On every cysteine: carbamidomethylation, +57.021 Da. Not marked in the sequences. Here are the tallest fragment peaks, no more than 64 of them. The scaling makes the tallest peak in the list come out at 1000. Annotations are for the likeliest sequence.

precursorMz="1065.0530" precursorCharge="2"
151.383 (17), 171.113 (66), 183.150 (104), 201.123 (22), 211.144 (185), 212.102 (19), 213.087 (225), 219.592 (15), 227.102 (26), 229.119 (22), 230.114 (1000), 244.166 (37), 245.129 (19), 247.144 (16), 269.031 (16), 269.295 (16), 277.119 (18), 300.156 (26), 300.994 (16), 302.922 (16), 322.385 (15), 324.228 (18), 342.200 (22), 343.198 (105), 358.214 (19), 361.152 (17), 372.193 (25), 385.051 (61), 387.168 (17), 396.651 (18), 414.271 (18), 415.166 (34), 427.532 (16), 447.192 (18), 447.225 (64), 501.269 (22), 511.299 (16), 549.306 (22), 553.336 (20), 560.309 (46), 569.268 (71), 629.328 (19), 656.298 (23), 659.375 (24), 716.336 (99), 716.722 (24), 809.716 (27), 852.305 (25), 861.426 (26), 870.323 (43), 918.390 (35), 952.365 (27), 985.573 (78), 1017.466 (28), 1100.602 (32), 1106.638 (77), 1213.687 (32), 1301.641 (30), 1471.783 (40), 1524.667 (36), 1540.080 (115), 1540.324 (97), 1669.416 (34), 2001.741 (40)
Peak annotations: 230.114 y(2)+, 343.198 y(3)+, 553.336 y(5)+, 171.113 b(2)+, 300.156 b(3)+, 447.225 b(4)+, 560.309 b(5)+, 659.375 b(6)+, 1301.641 b(12)+, 212.102 y(2)-H2O+, 213.087 y(2)-NH3+, 183.150 int PI-CO, 211.144 int PI, 245.129 int FP, 277.119 int EF, 324.228 int PII, 358.214 int FPI, 569.268 int PTNQQ, 716.336 int PTNQQF
Rank 1: GIEFLVDSPTNQQFPIIPN (near certain)
Theoretical neutral mass: 2128.0841 Da; Backbone bonds with an ion: 9 of 18; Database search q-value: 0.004; Neutral mass: 2128.091 Da; Specificity: one end was not made by the enzyme; Residues whose order the peaks leave open: G1-I2, D7-Q12, Q13-F14, P15-I16, P18-N19

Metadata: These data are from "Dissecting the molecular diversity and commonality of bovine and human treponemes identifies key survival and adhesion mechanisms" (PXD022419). Sample conditions: organism: Treponema phagedenis; material: cell pellet. The proteins were cleaved with trypsin. Spectrometer: Q Exactive.